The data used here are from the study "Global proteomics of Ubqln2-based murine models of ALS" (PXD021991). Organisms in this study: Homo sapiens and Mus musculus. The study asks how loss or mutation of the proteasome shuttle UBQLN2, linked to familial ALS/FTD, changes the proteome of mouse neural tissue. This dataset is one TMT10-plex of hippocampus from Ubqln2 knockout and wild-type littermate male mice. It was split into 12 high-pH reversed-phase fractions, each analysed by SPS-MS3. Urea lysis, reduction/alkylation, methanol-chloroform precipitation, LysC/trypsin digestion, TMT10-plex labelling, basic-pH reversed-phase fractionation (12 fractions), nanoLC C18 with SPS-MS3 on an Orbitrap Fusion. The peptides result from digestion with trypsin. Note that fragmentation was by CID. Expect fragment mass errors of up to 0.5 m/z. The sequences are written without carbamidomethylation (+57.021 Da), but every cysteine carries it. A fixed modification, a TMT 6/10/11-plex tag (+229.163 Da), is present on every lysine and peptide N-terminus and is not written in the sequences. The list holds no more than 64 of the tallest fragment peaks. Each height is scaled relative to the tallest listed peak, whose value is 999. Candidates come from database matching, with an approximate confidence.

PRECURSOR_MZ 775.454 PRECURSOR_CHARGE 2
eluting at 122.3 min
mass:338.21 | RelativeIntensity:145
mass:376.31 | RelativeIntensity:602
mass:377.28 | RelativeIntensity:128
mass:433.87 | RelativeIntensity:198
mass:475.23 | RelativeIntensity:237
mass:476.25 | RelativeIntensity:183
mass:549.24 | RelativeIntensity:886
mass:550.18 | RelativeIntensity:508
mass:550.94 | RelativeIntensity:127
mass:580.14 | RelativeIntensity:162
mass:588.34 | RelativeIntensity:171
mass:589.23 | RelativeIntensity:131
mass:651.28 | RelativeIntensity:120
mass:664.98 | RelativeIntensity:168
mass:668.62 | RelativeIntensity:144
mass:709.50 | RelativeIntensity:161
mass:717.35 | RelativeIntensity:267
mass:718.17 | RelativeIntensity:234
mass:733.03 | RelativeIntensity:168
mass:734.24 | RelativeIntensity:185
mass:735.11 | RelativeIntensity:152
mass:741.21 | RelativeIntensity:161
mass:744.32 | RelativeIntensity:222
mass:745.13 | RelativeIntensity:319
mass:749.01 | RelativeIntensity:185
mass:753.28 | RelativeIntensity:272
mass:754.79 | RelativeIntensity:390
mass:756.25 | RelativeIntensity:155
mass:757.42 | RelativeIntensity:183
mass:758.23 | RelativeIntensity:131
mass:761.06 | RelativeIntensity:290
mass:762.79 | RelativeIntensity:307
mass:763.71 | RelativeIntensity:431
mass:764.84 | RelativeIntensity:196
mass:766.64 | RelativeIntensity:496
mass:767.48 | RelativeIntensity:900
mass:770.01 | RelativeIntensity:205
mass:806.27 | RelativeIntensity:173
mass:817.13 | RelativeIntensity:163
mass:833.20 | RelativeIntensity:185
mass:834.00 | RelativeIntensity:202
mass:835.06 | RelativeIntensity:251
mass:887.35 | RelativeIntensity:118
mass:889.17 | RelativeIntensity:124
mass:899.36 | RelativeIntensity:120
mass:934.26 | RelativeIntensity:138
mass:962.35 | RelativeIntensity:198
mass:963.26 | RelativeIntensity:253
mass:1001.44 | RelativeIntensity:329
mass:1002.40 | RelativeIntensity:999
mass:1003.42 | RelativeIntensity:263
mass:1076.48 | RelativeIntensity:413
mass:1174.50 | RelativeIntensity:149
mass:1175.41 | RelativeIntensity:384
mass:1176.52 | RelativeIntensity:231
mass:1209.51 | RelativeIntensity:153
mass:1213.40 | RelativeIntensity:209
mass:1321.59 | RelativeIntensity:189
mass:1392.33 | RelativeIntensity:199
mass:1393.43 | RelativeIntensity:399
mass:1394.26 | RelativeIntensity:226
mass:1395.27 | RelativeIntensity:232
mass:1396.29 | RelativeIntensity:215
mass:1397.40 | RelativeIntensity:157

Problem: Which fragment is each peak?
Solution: 376.31 y1, 377.28 y1 isotope, 475.23 y2, 549.24 b3, 588.34 y3, 717.35 y4, 734.24 b5, 766.64 precursor-H2O++, 833.20 b6, 887.35 y6, 962.35 b7, 1001.44 y7, 1174.50 b9

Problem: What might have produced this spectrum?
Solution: GFDNAVELVK
P(correct): 99%

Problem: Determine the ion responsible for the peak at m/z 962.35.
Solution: For m/z 962.35, the assignment is b7: the first 7 residues (GFDNAVE), charge 1+.

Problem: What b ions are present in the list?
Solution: b3, b5, b6, b7 and b9.